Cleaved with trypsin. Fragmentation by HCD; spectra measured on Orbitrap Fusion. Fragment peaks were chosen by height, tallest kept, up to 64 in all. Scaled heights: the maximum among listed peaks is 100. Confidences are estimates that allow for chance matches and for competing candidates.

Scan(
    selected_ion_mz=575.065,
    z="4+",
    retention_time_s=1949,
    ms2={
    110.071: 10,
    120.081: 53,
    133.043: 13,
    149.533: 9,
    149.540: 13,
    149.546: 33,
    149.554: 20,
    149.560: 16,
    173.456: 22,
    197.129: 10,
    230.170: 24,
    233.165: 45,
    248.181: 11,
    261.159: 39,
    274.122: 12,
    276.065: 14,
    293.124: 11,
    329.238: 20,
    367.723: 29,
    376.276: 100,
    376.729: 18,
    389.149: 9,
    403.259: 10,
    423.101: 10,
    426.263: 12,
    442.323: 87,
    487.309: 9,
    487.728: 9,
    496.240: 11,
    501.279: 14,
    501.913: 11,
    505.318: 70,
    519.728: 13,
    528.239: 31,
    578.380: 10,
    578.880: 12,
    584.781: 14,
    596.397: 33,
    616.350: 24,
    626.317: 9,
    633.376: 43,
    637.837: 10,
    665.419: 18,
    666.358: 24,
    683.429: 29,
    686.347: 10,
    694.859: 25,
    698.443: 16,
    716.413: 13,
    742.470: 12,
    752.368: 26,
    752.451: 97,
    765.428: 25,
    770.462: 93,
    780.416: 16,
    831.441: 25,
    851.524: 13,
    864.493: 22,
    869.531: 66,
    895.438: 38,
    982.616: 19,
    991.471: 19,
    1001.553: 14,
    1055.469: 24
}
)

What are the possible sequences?
(tmt)-VLPGSSVLFLC(cam)DM(ox)QEK(tmt) - 99%

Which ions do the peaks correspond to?
120.081 = imm F, 133.043 = imm C(cam), 230.170 = whole tag, 233.165 = internal LF-CO, 261.159 = internal LF, 274.122 = internal LC(cam), 276.065 = internal C(cam)D, 329.238 = b1, 376.276 = y1, 389.149 = internal LC(cam)D, 423.101 = internal C(cam)DM(ox), 442.323 = b2, 487.309 = y2-H2O, 496.240 = y6-CH4SO 2+, 505.318 = y2, 519.728 = y6-NH3 2+, 528.239 = y6 2+, 584.781 = y7 2+, 596.397 = b4, 616.350 = y3-NH3, 633.376 = y3, 665.419 = b5-H2O, 683.429 = b5, 716.413 = y4-CH4SO, 742.470 = a6, 752.451 = b6-H2O, 770.462 = b6, 780.416 = y4, 831.441 = y5-CH4SO, 851.524 = b7-H2O, 869.531 = b7, 895.438 = y5, 982.616 = b8, 991.471 = y6-CH4SO, 1055.469 = y6

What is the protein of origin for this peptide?
Isochorismatase domain-containing protein 2 (ISOC2, Q96AB3), residues 11 to 26.

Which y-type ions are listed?
y1, y2, y3, y4, y5, y6 and y7.

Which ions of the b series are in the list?
b1, b2, b4, b5, b6, b7 and b8.

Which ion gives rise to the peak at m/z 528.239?
mz=528.239; ion=y6 2+; description=the last 6 residues (CDMQEK), charge 2+